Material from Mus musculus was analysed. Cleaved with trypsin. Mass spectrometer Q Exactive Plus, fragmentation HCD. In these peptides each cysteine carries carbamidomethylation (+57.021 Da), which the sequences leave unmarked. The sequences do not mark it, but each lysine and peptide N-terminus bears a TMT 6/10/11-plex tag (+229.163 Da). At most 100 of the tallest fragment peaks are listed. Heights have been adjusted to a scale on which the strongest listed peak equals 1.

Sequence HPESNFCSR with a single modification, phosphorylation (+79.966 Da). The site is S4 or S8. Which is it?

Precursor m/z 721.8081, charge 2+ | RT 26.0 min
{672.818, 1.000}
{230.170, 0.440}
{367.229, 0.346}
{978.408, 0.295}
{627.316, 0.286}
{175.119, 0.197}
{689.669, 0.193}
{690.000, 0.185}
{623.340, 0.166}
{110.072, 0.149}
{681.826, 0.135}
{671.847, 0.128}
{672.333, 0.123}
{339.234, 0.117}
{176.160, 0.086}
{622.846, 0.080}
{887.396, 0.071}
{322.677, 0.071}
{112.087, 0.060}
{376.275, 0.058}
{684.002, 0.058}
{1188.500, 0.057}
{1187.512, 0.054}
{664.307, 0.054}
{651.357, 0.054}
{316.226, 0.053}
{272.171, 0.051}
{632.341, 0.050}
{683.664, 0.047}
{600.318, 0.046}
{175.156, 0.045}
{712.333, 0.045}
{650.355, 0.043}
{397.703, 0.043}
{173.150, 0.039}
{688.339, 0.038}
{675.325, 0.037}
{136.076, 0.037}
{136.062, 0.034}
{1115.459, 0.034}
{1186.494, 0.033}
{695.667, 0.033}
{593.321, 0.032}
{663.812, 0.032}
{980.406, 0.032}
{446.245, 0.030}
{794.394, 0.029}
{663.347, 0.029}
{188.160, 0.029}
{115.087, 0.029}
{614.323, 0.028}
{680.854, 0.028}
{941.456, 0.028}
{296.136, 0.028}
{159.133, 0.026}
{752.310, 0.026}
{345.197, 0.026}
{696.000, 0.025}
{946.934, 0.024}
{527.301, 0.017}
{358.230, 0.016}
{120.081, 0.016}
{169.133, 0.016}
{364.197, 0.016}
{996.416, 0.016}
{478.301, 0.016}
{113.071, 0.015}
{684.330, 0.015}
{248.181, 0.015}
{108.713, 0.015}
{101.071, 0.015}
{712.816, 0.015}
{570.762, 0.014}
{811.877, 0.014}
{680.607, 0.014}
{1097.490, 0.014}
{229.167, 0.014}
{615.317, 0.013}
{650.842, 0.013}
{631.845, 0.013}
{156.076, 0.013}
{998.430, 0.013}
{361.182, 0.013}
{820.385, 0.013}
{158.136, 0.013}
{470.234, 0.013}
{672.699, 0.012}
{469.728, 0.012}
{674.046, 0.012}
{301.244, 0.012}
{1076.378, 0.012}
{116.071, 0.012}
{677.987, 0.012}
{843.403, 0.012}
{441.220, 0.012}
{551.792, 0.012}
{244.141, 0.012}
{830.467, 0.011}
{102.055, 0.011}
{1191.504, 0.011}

Take b5 2+ at 397.703, b5 at 794.394 and b6 at 941.456: this evidence fits S8 and not S4. The site is S8, and the peptide is written HPESNFCS(ph)R.

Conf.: near certain, 98%
Assigned peaks: 102.055: imm E, 110.072: imm H, 112.087: imm R-NH3, 120.081: imm F, 175.119: y1, 230.170: whole tag, 244.141: y2-H3PO4, 339.234: a1, 367.229: b1, 397.703: b5 2+, 593.321: b3, 672.818: p-H3PO4 2+, 712.816: p-H2O 2+, 752.310: y6-H3PO4, 794.394: b5, 941.456: b6, 978.408: y8-H3PO4, 1076.378: y8